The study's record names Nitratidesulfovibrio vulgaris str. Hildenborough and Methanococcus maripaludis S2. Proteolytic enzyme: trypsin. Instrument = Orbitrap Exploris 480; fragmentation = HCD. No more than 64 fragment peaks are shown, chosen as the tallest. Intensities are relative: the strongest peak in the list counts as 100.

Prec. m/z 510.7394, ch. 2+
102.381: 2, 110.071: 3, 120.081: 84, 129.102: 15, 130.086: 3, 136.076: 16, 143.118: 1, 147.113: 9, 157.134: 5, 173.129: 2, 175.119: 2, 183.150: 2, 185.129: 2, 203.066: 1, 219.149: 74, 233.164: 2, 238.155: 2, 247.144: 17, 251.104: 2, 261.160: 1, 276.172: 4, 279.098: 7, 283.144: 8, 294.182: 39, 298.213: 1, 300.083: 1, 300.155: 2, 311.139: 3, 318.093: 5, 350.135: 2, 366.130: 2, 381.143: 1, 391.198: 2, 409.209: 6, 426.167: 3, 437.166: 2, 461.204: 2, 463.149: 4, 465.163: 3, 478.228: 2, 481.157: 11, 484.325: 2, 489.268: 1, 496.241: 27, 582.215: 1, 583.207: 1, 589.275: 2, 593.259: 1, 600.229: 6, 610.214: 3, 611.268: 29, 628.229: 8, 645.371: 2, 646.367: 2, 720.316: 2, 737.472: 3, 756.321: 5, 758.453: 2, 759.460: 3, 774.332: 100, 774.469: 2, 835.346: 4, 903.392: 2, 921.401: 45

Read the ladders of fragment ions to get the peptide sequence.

Given a precursor m/z of 510.7394 and a charge of 2+, the neutral mass equals 1019.464 Da.

y ions in order from the C-terminus, measured from water plus a proton (19.018):
y1 147.113: +128.095 = K
y2 294.182: +147.069 = F
y3 409.209: +115.027 = D
y4 496.241: +87.032 = S
y5 611.268: +115.027 = D
y6 774.332: +163.064 = Y
y7 921.401: +147.069 = F
Whole peptide (MH+) minus the last y ion: 99.07 = V

Match = VFYDSDFK, mass (calc.) = 1019.460 Da.

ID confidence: secure, 99%
Assigned peaks: 120.081 Imm-F, 129.102 y1-H2O, 130.086 y1-NH3, 136.076 Imm-Y, 147.113 y1, 203.066 internal-DS, 219.149 a2, 247.144 b2, 251.104 internal-YD-CO, 276.172 y2-H2O, 279.098 internal-YD, 283.144 internal-FY-CO, 294.182 y2, 300.083 internal-DSD-H2O, 311.139 internal-FY, 318.093 internal-DSD, 350.135 internal-SDF, 366.130 internal-YDS, 391.198 y3-H2O, 409.209 y3, 426.167 internal-FYD, 461.204 y7++, 465.163 internal-DSDF, 478.228 y4-H2O, 481.157 internal-YDSD, 496.241 y4, 593.259 y5-H2O, 611.268 y5, 756.321 y6-H2O, 774.332 y6, 903.392 y7-H2O, 921.401 y7